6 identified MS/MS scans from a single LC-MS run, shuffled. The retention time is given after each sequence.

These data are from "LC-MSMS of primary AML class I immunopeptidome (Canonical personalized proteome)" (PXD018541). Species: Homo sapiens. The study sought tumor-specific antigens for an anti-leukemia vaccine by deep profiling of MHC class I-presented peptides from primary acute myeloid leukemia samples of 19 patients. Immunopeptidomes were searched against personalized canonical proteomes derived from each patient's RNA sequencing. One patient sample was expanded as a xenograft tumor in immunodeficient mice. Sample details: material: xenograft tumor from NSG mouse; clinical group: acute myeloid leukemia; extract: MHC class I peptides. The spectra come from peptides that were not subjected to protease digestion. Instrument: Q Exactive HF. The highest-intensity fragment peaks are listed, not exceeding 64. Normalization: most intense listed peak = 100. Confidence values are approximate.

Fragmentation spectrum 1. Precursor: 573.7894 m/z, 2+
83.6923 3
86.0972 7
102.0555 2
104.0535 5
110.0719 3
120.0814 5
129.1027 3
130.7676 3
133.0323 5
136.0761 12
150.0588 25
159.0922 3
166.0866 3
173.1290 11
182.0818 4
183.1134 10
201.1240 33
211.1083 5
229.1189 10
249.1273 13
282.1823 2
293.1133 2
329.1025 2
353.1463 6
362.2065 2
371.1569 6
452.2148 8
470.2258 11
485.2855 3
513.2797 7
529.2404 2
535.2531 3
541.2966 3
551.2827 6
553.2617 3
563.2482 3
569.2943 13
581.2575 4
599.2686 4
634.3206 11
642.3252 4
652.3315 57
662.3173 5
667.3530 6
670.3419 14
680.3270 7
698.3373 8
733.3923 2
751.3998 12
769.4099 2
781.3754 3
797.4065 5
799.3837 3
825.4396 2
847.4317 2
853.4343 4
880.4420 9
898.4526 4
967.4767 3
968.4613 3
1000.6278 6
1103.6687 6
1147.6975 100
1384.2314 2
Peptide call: EVPDGTVVTVM - confident, 99%
Fragment annotation: 150.0588: y1, 249.1273: y2, 229.1189: b2, 599.2686: b6, 698.3373: b7, 797.4065: b8, 898.4526: b9, 211.1083: b2-H2O, 581.2575: b6-H2O, 680.3270: b7-H2O, 880.4420: b9-H2O, 102.0555: a1, 201.1240: a2, 670.3419: a7, 769.4099: a8, 371.1569: int PDGT, 470.2258: int PDGTV, 569.2943: int PDGTVV, 104.0535: imm(M)
tR = 75.7 min

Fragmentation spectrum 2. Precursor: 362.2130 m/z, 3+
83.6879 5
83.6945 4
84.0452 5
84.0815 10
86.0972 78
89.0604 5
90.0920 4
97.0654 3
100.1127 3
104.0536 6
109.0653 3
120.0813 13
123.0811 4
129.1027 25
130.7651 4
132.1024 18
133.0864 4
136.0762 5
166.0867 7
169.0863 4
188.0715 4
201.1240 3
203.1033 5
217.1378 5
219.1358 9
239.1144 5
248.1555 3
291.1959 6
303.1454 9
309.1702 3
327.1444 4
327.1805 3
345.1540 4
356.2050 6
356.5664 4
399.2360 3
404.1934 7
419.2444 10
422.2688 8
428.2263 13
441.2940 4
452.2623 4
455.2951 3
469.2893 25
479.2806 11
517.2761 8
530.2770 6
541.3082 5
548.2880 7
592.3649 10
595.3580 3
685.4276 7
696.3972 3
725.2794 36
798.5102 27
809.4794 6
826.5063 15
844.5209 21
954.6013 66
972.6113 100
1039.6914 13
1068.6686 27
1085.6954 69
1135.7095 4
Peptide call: QRALVITHF - confident, 99%
Fragment annotation: 166.0867: y1, 303.1454: y2, 404.1934: y3, 517.2761: y4, 356.2050: b3, 469.2893: b4, 452.2623: b4-NH3, 441.2940: a4, 84.0452: imm(Q-NH3), 86.0972: imm(L/I), 120.0813: imm(F)
tR = 71.4 min

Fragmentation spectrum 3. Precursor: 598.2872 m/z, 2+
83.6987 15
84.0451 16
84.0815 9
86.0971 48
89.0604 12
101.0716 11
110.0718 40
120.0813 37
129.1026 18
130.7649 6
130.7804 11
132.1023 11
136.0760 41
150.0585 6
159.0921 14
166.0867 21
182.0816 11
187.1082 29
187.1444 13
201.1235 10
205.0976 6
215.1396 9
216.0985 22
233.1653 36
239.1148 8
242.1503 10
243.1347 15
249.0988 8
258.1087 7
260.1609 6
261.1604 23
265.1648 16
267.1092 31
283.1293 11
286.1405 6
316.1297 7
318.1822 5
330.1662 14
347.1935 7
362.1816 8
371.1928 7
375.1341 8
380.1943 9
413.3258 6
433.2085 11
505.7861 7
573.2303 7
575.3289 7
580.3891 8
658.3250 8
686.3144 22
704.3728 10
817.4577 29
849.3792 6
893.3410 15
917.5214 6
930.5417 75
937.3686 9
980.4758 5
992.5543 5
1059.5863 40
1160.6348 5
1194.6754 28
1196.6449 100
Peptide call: WEQELYSQL - confident, 99%
Fragment annotation: 132.1023: y1, 260.1609: y2, 347.1935: y3, 316.1297: b2, 573.2303: b4, 686.3144: b5, 849.3792: b6, 242.1503: y2-H2O, 243.1347: y2-NH3, 330.1662: y3-NH3, 658.3250: a5, 84.0451: imm(E-H2O), 86.0971: imm(L/I), 101.0716: imm(Q), 136.0760: imm(Y), 159.0921: imm(W)
Further peaks fit a co-eluting peptide: HEIIETIRW, charge 2, m/z 598.82; its peaks: 205.0976: y1, 267.1092: b2, 380.1943: b3, 575.3289: y4, 704.3728: y5, 817.4577: y6, 930.5417: y7, 992.5543: b8, 1059.5863: y8
tR = 87.3 min

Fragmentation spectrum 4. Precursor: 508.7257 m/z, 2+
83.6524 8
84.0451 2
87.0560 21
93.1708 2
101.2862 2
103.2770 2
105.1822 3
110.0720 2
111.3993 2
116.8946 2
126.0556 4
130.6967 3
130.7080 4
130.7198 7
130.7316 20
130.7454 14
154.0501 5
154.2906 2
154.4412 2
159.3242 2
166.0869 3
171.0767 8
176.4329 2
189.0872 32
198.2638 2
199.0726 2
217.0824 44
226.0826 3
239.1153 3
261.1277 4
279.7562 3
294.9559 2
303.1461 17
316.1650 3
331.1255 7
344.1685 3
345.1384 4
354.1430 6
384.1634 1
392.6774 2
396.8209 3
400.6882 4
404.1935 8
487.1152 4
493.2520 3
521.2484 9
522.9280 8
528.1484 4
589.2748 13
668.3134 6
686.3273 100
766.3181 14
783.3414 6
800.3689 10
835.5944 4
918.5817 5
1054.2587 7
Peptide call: SENPGQTHF - confident, 99%
Fragment annotation: 166.0869: y1, 303.1461: y2, 404.1935: y3, 589.2748: y5, 686.3273: y6, 800.3689: y7, 400.6882: y7^2+, 217.0824: b2, 331.1255: b3, 668.3134: y6-H2O, 783.3414: y7-NH3, 199.0726: b2-H2O, 189.0872: a2, 239.1153: int TH, 521.2484: int PGQTH, 84.0451: imm(E-H2O), 87.0560: imm(N), 110.0720: imm(H)
tR = 36.3 min

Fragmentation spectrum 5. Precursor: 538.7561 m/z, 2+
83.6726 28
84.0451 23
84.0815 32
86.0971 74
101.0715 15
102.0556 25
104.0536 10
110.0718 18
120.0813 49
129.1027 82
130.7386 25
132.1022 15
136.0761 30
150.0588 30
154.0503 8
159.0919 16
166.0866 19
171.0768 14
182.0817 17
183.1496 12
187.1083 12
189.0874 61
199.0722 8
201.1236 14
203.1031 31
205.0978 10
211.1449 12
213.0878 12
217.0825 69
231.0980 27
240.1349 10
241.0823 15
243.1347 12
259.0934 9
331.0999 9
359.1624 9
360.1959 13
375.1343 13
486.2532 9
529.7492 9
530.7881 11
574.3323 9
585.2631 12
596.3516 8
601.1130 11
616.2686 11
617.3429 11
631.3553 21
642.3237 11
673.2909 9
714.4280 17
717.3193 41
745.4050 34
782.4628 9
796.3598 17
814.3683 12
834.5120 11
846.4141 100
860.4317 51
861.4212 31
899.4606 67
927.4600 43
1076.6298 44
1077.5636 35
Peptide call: SEDQRTPLM - confident, 98%
Fragment annotation: 150.0588: y1, 360.1959: y3, 617.3429: y5, 745.4050: y6, 860.4317: y7, 217.0825: b2, 616.2686: b5, 717.3193: b6, 359.1624: b6^2+, 814.3683: b7, 927.4600: b8, 199.0722: b2-H2O, 796.3598: b7-H2O, 189.0874: a2, 899.4606: a8, 529.7492: prec-H2O^2+, 84.0451: imm(E-H2O), 86.0971: imm(L/I), 101.0715: imm(Q), 102.0556: imm(E), 104.0536: imm(M)
tR = 45.6 min

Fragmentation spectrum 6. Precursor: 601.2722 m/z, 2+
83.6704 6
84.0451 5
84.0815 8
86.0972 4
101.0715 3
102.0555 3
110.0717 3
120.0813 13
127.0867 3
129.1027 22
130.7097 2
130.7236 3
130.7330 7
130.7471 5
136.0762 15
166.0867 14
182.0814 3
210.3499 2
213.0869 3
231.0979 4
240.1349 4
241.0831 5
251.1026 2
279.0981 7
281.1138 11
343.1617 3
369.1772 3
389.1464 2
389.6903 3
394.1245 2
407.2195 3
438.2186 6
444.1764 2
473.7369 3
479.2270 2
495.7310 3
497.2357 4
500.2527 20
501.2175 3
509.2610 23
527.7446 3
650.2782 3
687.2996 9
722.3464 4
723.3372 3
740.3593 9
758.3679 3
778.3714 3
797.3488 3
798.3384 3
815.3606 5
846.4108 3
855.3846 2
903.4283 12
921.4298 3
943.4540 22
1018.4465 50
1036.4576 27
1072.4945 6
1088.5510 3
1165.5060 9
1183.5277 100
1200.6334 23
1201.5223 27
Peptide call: EEKQKDYDF - confident, 99%
Fragment annotation: 166.0867: y1, 281.1138: y2, 444.1764: y3, 687.2996: y5, 815.3606: y6, 943.4540: y7, 1072.4945: y8, 758.3679: b6, 921.4298: b7, 1036.4576: b8, 797.3488: y6-H2O, 798.3384: y6-NH3, 527.7446: y8-H2O^2+, 241.0831: b2-H2O, 369.1772: b3-H2O, 497.2357: b4-H2O, 740.3593: b6-H2O, 903.4283: b7-H2O, 1018.4465: b8-H2O, 102.0555: a1, 231.0979: a2, 394.1245: int DYD, 84.0451: imm(E-H2O), 84.0815: imm(K-NH3), 101.0715: imm(Q), 120.0813: imm(F), 136.0762: imm(Y)
tR = 41.7 min